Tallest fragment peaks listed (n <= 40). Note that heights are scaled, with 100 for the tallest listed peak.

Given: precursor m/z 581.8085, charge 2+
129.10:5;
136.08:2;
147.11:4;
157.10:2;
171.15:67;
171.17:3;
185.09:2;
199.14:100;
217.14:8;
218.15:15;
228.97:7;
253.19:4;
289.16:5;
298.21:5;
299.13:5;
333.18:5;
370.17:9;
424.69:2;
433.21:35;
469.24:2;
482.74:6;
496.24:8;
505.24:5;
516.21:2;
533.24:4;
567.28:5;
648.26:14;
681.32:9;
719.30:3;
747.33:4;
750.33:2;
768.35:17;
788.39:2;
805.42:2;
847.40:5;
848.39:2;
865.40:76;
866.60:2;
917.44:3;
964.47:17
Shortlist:
1. VVVPSNAYDAK (99%)
PTMs: none; Precursor error: -0.5 ppm; Share of listed intensity explained: 89%; Backbone bonds with an ion: 9 of 10; Measured neutral mass: 1161.602 Da; Order not fixed by the main ion series: none
Peak assignments:
199.14 b2
865.40 y8
171.15 a2
433.21 y8++
964.47 y9
768.35 y7
218.15 y2
648.26 int PSNAYD
681.32 y6
370.17 int PSNA
496.24 y4
482.74 y9++
129.10 y1-H2O
298.21 b3
567.28 y5
847.40 y8-H2O
299.13 int PSN
333.18 y3
533.24 int PSNAY
147.11 y1
185.09 int PS
424.69 y8-NH3++
136.08 imm. Y
750.33 y7-H2O
157.10 int PS-CO

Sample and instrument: Experimental condition: organism: Metallosphaera javensis and Candidatus Micrarchaeota ARM-1; material: whole cells; treatment: co-culture with symbiont ARM-1. The proteins underwent trypsin digestion. MS2 spectra: HCD, acquired on Orbitrap Exploris 480.